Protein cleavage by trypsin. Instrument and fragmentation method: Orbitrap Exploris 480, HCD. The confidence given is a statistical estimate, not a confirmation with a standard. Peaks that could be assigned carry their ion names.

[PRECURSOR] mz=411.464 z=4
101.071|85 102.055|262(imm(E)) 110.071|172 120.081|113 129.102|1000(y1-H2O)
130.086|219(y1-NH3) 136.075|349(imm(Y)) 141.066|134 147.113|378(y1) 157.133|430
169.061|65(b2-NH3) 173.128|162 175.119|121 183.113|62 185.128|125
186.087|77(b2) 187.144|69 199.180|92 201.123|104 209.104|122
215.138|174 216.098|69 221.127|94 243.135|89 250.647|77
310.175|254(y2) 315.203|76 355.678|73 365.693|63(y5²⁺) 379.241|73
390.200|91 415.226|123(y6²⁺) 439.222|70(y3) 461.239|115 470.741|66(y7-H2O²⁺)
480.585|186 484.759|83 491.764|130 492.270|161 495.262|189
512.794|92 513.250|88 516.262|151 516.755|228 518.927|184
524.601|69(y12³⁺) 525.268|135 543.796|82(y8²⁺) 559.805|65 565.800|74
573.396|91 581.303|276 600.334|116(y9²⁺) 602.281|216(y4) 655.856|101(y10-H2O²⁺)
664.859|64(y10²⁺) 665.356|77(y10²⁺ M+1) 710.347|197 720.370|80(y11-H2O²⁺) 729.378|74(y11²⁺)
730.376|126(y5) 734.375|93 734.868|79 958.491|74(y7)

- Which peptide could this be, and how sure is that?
    ANEELKEVKYEYK 99%

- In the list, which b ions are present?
  b2.

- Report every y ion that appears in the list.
  y1, y2, y3, y4, y5, y6, y7, y8, y9, y10, y11 and y12.

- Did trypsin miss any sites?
  Yes, 2; the enzyme did not cut after K6 and K9.